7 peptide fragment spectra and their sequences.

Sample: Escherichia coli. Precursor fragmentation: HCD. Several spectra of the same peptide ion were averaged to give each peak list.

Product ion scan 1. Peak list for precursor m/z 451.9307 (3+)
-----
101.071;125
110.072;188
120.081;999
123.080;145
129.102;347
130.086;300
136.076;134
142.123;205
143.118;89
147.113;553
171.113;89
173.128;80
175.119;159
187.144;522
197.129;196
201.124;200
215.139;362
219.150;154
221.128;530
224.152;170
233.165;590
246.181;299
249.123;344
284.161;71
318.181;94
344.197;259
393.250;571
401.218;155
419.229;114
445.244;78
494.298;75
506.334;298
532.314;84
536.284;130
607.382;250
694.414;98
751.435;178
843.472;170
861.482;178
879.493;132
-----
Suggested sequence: ITFIGAGSTIFVK
Probability correct: 99%
Bonds covered: 10 of 12
Peak assignments:
147.11  y1
246.18  y2
393.25  y3
197.13  y3++
506.33  y4
607.38  y5
694.41  y6
751.44  y7
879.49  y9
215.14  b2
532.31  b5
129.10  y1-H2O
130.09  y1-NH3
861.48  y9-H2O
344.20  b3-H2O
187.14  a2
143.12  internal IG-CO
171.11  internal IG
221.13  internal TF-CO
249.12  internal TF
318.18  internal FIG
419.23  internal TFIG
120.08  Imm-F

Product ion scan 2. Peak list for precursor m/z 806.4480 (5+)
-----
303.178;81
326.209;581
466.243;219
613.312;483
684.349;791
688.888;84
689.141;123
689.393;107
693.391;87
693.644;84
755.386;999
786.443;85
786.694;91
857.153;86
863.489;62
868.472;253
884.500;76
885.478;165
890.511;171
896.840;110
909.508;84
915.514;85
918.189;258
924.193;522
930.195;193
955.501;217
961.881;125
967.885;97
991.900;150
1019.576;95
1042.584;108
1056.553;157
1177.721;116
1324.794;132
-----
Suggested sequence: ILEGLKPILAEFKPDVVLVHGDTTTTLATSLAAFYQR
Probability correct: 90%
Bonds covered: 12 of 36
Peak assignments:
303.18  y2
466.24  y3
613.31  y4
684.35  y5
755.39  y6
868.47  y7
955.50  y8
1056.55  y9
1177.72  b11
1324.79  b12
930.20  b26+++
967.89  b27+++

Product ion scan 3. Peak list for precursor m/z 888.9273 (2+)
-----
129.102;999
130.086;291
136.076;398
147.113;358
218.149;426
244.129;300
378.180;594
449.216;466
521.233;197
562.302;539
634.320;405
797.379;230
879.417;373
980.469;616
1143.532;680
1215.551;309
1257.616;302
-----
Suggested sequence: KDGGYLYTTTDIAC[Carbamidomethyl]AK
Probability correct: 99%
Bonds covered: 10 of 15
Peak assignments:
147.11  y1
218.15  y2
378.18  y3
449.22  y4
562.30  y5
879.42  y8
980.47  y9
1143.53  y10
244.13  b2
521.23  b5
634.32  b6
797.38  b7
1215.55  b11
129.10  y1-H2O
130.09  y1-NH3
136.08  Imm-Y

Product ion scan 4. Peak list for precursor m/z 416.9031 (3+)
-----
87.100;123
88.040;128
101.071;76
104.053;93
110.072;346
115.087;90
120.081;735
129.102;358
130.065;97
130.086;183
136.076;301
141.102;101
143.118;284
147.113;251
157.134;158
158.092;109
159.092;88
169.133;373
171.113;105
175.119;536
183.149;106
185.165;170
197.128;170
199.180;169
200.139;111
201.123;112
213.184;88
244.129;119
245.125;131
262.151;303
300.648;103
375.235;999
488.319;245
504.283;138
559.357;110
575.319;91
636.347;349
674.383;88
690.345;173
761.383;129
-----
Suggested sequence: KDFIADAILSR
Probability correct: 99%
Bonds covered: 8 of 10
Peak assignments:
175.12  y1
262.15  y2
375.24  y3
488.32  y4
559.36  y5
674.38  y6
244.13  b2
504.28  b4
575.32  b5
690.35  b6
761.38  b7
158.09  y1-NH3
245.13  y2-NH3
201.12  internal LS
88.04  Imm-D
120.08  Imm-F

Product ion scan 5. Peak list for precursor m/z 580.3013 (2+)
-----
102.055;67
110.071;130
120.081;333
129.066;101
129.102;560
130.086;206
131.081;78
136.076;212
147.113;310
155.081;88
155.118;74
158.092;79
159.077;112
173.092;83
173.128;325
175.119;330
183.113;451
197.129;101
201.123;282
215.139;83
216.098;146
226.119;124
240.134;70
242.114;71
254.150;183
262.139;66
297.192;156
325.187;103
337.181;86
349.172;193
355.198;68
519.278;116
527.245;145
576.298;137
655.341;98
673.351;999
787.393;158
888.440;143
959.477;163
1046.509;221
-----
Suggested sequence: ISATNPGGLSDK
Probability correct: 99%
Bonds covered: 10 of 11
Peak assignments:
147.11  y1
262.14  y2
349.17  y3
519.28  y5
576.30  y6
673.35  y7
337.18  y7++
787.39  y8
888.44  y9
959.48  y10
1046.51  y11
201.12  b2
129.10  y1-H2O
130.09  y1-NH3
655.34  y7-H2O
183.11  b2-H2O
254.15  b3-H2O
355.20  b4-H2O
173.13  a2
131.08  internal SA-CO
155.08  internal PG
159.08  internal SA
173.09  internal AT
216.10  internal TN
325.19  internal PGGL
527.25  internal PGGLSD

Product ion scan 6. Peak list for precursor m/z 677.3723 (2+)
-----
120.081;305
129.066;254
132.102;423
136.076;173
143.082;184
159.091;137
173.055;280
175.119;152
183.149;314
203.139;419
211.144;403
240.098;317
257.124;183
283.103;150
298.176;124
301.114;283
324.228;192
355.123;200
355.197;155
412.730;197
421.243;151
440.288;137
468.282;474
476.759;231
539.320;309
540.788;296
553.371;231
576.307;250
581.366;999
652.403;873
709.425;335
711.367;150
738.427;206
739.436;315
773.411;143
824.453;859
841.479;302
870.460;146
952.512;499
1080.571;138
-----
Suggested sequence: IPISGIAGDQQAAL
Probability correct: 98%
Bonds covered: 11 of 13
Peak assignments:
132.10  y1
203.14  y2
211.14  b2
324.23  b3
468.28  b5
581.37  b6
652.40  b7
709.43  b8
824.45  b9
952.51  b10
1080.57  b11
183.15  a2
440.29  a5
553.37  a6
129.07  internal AG
143.08  internal AA
173.06  internal GD
257.12  internal QQ
298.18  internal PIS
301.11  internal GDQ
355.20  internal PISG
539.32  internal PISGIA

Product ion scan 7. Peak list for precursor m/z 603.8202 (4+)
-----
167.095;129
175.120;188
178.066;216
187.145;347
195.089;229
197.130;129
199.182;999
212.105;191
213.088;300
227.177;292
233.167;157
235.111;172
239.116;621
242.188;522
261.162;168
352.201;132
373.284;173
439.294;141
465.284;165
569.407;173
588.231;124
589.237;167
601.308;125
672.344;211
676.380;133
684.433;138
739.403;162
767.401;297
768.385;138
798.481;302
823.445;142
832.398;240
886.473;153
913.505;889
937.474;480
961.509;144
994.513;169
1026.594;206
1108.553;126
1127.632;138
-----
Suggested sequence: IITHPNFNGNTLDNDIM[Oxidation]LIKL
Probability correct: 90%
Bonds covered: 8 of 20
Peak assignments:
373.28  y3
187.15  y3++
227.18  b2
465.28  b4
676.38  b6
823.45  b7
937.47  b8
994.51  b9
1108.55  b10
242.19  y2-H2O
569.41  y5-CH4SO
1026.59  y9-CH4SO
199.18  a2
352.20  internal ITH